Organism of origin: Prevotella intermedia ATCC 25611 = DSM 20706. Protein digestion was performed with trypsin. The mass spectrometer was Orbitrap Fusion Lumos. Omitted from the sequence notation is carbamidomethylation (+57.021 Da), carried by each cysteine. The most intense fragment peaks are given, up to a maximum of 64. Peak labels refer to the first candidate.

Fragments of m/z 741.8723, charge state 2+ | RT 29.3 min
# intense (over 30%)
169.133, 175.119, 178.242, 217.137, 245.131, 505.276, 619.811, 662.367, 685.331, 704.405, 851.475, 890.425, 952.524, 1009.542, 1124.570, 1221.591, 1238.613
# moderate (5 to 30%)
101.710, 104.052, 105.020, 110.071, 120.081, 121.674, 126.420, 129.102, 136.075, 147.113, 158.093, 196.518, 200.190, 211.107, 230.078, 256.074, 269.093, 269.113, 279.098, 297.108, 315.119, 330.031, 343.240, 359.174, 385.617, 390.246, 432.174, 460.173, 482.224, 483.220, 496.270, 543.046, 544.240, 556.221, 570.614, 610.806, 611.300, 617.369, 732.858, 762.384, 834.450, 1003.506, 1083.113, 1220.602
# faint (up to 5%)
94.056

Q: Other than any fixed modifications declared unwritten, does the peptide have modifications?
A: Modifications to report: none.

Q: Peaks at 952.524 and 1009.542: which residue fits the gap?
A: The difference is 57.018, which corresponds to glycine (G), residue mass 57.021.

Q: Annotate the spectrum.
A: 175.119 (y1 +R), 390.246 (y3 +SK), 617.369 (y5 +NL), 704.405 (y6 +S), 851.475 (y7 +F), 952.524 (y8 +T), 1009.542 (y9 +G), 505.276 (y9 2+), 1124.570 (y10 +D), 1238.613 (y11 +N), 619.811 (y11 2+), 685.331 (y12 2+ +M), 245.131 (b2 +LM), 359.174 (b3 +N), 158.093 (y1-NH3), 834.450 (y7-NH3), 496.270 (y9-H2O 2+), 1220.602 (y11-H2O), 1221.591 (y11-NH3), 610.806 (y11-H2O 2+), 611.300 (y11-NH3 2+), 217.137 (a2), 732.858 (parent-H2O 2+), 230.078 (ND internal), 104.052 (immonium M), 120.081 (immonium F)

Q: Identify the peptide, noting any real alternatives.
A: LMNDGTFSNLSKR, 99%